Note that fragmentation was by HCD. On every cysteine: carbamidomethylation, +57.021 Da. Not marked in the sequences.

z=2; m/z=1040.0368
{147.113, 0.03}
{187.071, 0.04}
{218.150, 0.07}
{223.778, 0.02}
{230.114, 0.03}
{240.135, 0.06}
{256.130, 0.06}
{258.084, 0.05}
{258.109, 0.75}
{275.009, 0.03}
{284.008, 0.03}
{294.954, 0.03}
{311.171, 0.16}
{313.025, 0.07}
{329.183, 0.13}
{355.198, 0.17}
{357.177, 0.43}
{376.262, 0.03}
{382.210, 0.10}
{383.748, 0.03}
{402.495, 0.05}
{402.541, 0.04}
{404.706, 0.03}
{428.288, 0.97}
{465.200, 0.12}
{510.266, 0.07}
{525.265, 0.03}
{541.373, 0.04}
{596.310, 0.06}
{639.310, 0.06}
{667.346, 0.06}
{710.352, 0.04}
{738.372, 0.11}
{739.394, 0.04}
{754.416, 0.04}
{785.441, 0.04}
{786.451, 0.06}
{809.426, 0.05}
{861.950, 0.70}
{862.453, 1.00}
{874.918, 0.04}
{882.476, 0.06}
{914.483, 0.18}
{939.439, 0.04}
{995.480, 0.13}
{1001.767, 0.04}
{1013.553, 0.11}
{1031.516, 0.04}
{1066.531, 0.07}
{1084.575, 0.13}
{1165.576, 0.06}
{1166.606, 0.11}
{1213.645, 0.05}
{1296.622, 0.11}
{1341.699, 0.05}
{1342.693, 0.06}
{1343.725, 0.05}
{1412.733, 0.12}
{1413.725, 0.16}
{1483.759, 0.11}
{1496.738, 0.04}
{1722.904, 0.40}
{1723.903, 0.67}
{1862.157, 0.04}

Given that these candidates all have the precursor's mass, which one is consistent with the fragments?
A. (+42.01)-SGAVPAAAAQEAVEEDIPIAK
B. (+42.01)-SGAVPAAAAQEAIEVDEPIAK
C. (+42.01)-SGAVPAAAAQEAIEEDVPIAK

A, namely (+42.01)-SGAVPAAAAQEAVEEDIPIAK. A count of matched b and y ions gives 24 for A, 20 for B and 20 for C.

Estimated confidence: almost certain
What each peak is: 147.113 y1+, 218.150 y2+, 428.288 y4+, 541.373 y5+, 785.441 y7+, 914.483 y8+, 1013.553 y9+, 1084.575 y10+, 1213.645 y11+, 1341.699 y12+, 1412.733 y13+, 1483.759 y14+, 1722.904 y17+, 861.950 y17++, 187.071 b2+, 258.109 b3+, 357.177 b4+, 525.265 b6+, 596.310 b7+, 667.346 b8+, 738.372 b9+, 995.480 b11+, 1066.531 b12+, 1165.576 b13+, 230.114 a3+, 329.183 a4+, 1031.516 precursor-NH3++, 240.135 internal PAA, 311.171 internal PAAA, 382.210 internal PAAAA, 510.266 internal PAAAAQ, 862.453 y17++ iso1, 1342.693 y12+ iso1, 1413.725 y13+ iso1, 1723.903 y17+ iso1